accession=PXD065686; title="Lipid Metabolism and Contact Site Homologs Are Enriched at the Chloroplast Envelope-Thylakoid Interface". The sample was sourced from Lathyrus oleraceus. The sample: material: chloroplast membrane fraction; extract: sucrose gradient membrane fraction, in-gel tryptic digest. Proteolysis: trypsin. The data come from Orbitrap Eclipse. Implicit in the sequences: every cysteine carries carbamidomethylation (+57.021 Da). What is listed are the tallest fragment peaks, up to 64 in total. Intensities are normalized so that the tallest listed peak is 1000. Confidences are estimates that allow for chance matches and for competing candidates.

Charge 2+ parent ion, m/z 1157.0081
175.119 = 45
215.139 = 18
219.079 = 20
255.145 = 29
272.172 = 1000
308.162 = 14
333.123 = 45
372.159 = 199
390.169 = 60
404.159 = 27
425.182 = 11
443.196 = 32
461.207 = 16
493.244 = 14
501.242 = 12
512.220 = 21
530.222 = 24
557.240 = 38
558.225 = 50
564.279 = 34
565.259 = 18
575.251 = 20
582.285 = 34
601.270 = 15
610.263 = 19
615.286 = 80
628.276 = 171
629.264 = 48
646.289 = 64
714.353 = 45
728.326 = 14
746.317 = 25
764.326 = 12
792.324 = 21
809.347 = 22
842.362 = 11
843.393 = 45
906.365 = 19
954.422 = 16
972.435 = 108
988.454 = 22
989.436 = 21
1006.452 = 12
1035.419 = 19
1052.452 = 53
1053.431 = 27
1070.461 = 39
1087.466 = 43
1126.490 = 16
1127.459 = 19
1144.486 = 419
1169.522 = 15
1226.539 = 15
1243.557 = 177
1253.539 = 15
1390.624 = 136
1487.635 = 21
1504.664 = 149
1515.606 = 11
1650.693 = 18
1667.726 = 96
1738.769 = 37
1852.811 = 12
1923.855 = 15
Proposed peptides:
  ELM[+15.9949]ANAYNFVGDEEVNNDPR - 99%
Monoisotopic mass: 2312.0015 Da; Matched intensity: 91%; Bonds covered: 16 of 19; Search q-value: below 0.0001; From protein: Protein phosphatase (KIW84_054374, A0A9D5AHD3); Residues: 112-131; Precursor neutral mass: 2312.002 Da; Order not fixed by the main ion series: E1-M3, N17-D18
Labelled peaks: 272.172: y2, 1144.486: y10, 372.159: b3-H2O, 1243.557: y11, 628.276: b6-H2O, 1504.664: y13, 1390.624: y12, 972.435: y8, 1667.726: y14, 615.286: y5, 646.289: b6, 390.169: b3, 1052.452: b9-H2O, 558.225: b5-NH3, 629.264: b6-NH3, 714.353: y6, 843.393: y7, 333.123: internal-M[+15.9949]AN, 175.119: y1, 1087.466: y9, 1070.461: b9, 557.240: b5-H2O, 1738.769: y15, 582.285: b6-CH4SO, 443.196: b4-H2O, 255.145: y2-NH3, 404.159: internal-M[+15.9949]ANA, 1053.431: b9-NH3, 809.347: b7, 792.324: b7-NH3, 1487.635: y13-NH3, 219.079: internal-M[+15.9949]A, 575.251: b5, 1127.459: y10-NH3, 906.365: b8-NH3, 215.139: a2, 1650.693: y14-NH3, 954.422: y8-H2O, 461.207: b4, 1923.855: y17, 1169.522: b10, 501.242: y4, 1852.811: y16, 425.182: internal-YNF